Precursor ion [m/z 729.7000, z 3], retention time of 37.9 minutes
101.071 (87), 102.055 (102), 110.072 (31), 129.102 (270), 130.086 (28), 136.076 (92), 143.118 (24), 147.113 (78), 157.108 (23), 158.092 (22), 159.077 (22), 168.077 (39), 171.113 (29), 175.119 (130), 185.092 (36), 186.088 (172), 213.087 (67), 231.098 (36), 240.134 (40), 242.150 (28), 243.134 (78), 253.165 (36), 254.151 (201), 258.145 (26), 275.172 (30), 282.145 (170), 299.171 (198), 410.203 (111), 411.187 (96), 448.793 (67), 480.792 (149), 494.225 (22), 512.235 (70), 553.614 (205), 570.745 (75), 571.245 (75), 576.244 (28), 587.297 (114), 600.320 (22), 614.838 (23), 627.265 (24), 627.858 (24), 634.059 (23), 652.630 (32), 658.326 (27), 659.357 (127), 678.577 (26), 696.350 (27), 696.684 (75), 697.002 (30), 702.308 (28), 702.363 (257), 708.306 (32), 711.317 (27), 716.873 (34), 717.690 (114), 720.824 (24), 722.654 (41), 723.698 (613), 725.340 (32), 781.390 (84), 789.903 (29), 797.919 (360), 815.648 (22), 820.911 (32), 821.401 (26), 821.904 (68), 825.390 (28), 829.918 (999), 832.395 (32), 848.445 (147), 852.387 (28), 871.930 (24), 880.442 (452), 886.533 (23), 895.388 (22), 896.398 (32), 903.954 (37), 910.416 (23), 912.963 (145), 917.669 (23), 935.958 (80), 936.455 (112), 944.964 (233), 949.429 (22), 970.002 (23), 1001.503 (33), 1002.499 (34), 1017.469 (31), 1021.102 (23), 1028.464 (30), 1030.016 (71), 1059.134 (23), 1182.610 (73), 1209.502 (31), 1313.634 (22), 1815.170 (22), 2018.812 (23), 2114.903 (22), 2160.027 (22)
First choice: QGIETPEDQNDLRKM[Oxidation]QLR
Assignment confidence: 0.99
Modifications: oxidation on M15
Chemical formula: C89H151N29O33S
Error: +1.5 ppm
Matched intensity: 64%
Protein match: Splicing factor 1 (SF1, Q15637)
Observed mass: 2186.078 Da
Order not fixed by the main ion series: Q9-D11, L12-L17
Peak annotations: 101.071 is a(1), 102.055 is Imm-E, 143.118 is int GI-28, 157.108 is y(1)-18, 158.092 is a(2), 168.077 is b(2)-18, 171.113 is int GI, 175.119 is y(1), 186.088 is b(2), 213.087 is int ET-18, 231.098 is int ET, 242.150 is int QL, 243.134 is int IE, 282.145 is b(3)-17, 299.171 is b(3), 410.203 is b(4)-18, 411.187 is b(4)-17, 448.793 is y(7)-64^2+, 480.792 is y(7)^2+, 512.235 is b(5)-17, 659.357 is y(10)^2+, 716.873 is y(11)^2+, 723.698 is prec-18^3+, 781.390 is y(12)^2+, 797.919 is y(13)-64^2+, 820.911 is y(13)-18^2+, 821.401 is y(13)-17^2+, 829.918 is y(13)^2+, 848.445 is y(14)-64^2+, 871.930 is y(14)-17^2+, 880.442 is y(14)^2+, 912.963 is y(15)-64^2+, 935.958 is y(15)-18^2+, 936.455 is y(15)-17^2+, 944.964 is y(15)^2+, 1001.503 is y(16)^2+, 1030.016 is y(17)^2+, 1209.502 is b(11)-18

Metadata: Material from Homo sapiens was analysed. The sample: strain: K562; material: nuclear fraction; extract: total protein; method: nanoLC-MS/MS Q Exactive Plus, data-dependent. Proteins were proteolysed with trypsin. The data were collected using HCD fragmentation.